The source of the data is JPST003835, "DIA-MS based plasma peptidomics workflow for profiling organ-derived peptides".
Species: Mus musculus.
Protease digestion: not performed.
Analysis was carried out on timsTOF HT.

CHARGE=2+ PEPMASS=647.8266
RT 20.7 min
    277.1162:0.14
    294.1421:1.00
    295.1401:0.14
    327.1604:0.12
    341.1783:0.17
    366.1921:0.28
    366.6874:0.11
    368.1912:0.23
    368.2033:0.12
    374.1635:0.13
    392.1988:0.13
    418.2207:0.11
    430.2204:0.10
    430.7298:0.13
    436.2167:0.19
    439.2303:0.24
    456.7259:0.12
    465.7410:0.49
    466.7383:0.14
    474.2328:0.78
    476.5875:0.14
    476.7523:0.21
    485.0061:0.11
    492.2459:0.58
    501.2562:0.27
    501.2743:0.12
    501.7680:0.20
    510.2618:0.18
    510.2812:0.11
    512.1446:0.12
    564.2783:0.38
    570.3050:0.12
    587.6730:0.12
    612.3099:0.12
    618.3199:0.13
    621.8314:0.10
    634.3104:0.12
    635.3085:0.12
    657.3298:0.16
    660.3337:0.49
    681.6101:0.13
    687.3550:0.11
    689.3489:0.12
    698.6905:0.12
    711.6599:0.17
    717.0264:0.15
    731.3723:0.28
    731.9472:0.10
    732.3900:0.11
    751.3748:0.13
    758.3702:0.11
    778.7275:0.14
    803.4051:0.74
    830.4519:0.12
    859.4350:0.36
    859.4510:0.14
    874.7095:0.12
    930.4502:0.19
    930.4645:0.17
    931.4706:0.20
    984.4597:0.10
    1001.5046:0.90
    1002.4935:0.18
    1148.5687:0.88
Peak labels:
y2: 294.1421
b10: 1001.5046
b11: 1148.5687
b4-H2O: 474.2328
y8: 803.4051
b4: 492.2459
b9^2: 465.7410
b6: 660.3337
y5: 564.2783
b8: 859.4350
b7^2: 366.1921
b7: 731.3723
b10^2: 501.2562
internal PAAQA: 439.2303
internal PAAQ: 368.1912
y4: 436.2167
b9: 930.4645
y2-NH3: 277.1162
y6: 635.3085
b9-H2O^2: 456.7259
b8^2: 430.2204
b10-NH3: 984.4597
Proposed peptide: KDFTPAAQAAFQ
Certainty: 0.99
Calculated mass: 1293.6354 Da | Mass error: +2.5 ppm | Intensity explained: 61% | Bonds covered: 7 of 11 | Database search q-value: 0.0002 | Measured neutral mass: 1293.639 Da